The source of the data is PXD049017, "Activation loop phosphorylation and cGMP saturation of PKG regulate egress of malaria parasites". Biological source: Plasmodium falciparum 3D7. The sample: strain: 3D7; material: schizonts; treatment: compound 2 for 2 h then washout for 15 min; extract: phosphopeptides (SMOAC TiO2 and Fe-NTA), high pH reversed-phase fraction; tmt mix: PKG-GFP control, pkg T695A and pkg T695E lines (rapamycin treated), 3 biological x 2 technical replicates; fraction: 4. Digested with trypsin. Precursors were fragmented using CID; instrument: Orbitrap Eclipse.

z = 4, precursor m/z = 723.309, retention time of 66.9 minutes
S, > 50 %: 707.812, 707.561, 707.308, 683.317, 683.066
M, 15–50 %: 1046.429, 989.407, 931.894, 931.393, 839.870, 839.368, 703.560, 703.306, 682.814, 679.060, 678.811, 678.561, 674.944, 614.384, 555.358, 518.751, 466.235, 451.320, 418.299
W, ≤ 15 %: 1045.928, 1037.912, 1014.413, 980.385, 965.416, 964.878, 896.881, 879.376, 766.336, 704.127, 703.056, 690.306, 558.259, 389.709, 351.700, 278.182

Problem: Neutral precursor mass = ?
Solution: The m/z less the proton mass (1.00728), all multiplied by 4, is 2889.207 Da.

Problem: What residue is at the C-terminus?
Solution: Arginine (R).

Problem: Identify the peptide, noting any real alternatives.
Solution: [+304.2071]-LHM[+15.9949]NDS[+79.9663]DFDTYDEEHFYRR, confident, 99%

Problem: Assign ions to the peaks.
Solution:
- 278.182: b2^2+
- 351.700: b3^2+
- 389.709: y5^2+
- 418.299: b1
- 466.235: b5^2+
- 518.751: y7^2+
- 555.358: b2
- 558.259: b7-H3PO4^2+
- 707.308: precursor-CH4SO^4+
- 707.561: precursor-CH4SO^4+ 13C
- 707.812: precursor-CH4SO^4+ 13C2
- 839.368: y12^2+
- 839.870: y12^2+ 13C
- 896.881: y13^2+
- 931.393: y14-H3PO4^2+
- 931.894: y14-H3PO4^2+ 13C
- 980.385: y14^2+
- 1045.928: y16-H3PO4^2+
- 1046.429: y16-H3PO4^2+ 13C

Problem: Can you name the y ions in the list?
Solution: y5, y7, y12, y13 and y14.

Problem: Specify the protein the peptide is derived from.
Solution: Tripartite motif protein, putative (PF3D7_1307900, Q8IEN6), residues 406 to 424.

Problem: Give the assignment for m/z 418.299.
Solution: The ion observed at m/z 418.299 is b1. It represents the first residue (L), charge 1+.

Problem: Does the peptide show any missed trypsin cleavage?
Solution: 1, namely after R18.